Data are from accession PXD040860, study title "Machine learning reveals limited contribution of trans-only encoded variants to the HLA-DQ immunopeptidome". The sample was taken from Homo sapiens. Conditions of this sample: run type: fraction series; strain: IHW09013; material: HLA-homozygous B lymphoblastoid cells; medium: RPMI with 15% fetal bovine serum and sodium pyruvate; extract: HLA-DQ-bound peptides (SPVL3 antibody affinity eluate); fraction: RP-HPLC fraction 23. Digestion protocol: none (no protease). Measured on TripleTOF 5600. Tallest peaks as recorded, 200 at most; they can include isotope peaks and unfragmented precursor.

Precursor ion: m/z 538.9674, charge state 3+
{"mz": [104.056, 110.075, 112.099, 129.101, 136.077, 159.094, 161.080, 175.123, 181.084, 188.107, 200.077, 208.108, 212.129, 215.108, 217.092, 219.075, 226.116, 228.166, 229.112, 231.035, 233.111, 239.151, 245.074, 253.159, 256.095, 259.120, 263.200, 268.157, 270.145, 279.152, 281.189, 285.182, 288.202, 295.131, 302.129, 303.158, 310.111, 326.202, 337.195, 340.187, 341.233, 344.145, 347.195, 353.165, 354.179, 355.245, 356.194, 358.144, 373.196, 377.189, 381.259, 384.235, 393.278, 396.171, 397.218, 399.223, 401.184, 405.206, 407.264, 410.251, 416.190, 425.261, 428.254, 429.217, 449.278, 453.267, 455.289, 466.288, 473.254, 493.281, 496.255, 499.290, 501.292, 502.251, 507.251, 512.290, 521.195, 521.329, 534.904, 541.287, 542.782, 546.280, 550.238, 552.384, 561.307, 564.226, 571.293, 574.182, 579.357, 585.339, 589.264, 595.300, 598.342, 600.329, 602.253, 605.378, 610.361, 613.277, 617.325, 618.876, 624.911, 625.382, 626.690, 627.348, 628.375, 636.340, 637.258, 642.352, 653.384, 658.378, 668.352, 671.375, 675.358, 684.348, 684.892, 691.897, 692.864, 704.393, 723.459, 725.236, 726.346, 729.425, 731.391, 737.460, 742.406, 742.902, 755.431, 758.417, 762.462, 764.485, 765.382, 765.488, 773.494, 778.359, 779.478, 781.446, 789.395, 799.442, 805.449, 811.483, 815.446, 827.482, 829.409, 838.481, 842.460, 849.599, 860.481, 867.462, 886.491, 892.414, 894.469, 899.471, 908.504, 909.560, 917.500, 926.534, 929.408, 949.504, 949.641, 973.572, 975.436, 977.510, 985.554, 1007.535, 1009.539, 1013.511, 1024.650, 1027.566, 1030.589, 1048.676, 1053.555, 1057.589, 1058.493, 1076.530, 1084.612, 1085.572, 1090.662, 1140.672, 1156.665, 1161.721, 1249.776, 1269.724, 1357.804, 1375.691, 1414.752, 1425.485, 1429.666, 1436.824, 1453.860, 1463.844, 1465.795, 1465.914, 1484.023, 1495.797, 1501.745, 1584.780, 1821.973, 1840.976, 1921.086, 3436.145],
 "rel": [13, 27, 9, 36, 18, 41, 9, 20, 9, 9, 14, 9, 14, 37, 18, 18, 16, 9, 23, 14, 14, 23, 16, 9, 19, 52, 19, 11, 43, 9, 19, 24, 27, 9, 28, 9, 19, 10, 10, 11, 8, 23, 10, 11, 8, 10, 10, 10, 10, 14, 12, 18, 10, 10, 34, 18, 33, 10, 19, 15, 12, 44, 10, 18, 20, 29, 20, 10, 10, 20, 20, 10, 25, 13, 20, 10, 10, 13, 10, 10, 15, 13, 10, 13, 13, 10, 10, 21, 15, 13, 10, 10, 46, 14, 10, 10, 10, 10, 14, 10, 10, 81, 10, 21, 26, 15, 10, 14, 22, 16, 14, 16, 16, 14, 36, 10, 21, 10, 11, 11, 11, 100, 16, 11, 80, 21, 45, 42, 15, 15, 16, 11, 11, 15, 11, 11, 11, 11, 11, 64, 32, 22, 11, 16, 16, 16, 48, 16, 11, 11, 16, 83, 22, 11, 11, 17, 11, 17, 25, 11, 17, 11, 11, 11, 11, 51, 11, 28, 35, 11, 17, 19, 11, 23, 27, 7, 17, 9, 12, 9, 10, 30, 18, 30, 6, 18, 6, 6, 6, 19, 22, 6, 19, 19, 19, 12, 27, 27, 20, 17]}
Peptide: VDELKGIMVRNIDL, 0.99
Molecular formula: C70H123N19O22S
Precursor mass error: -0.4 ppm
Cleavages seen: 10 of 13
Species: Homo sapiens
Order not shown by the fragments: L4-K5, R10-I12
Ion assignments: y6 = 729.425, y7 = 860.481, y8 = 973.572, y9 = 1030.589, y13++ = 758.417, b2 = 215.108, b3 = 344.145, b5 = 585.339, b6 = 642.352, b7 = 755.431, b8 = 886.491, b9 = 985.554, b9++ = 493.281, b12++ = 684.892, b13++ = 742.406, y7-H2O = 842.460, y10-H2O = 1140.672, y12-H2O++ = 691.897, b13-H2O = 1465.795, immonium M = 104.056, b13++ isotope = 742.902